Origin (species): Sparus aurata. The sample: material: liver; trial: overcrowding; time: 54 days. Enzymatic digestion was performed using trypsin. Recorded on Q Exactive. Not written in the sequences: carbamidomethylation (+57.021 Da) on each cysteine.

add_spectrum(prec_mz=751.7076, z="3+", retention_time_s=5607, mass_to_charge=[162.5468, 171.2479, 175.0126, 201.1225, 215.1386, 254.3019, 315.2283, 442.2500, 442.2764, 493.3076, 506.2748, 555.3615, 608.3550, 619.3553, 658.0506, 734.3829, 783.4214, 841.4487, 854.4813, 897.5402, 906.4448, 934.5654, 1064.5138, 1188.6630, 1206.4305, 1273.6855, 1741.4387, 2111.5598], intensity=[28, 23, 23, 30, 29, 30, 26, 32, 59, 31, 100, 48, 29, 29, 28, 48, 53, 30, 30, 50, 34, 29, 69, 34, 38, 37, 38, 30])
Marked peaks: {"215.14": "b2", "442.28": "y4-CH4SO", "506.27": "y4", "555.36": "y5-CH4SO", "619.36": "y5", "734.38": "y6", "841.45": "y8-CH4SO", "1064.51": "b10"}
Putative IDs:
#1 ITVHPGWTGDLGNGNDIAIM(ox)R: 0.90
Modified residues: oxidation on M20 | Chemical formula: C97H153N29O31S | Calculated mass: 2252.1008 Da | Precursor mass error: +0.1 ppm | Cleavages seen: 5 of 20 | Observed mass: 2252.101 Da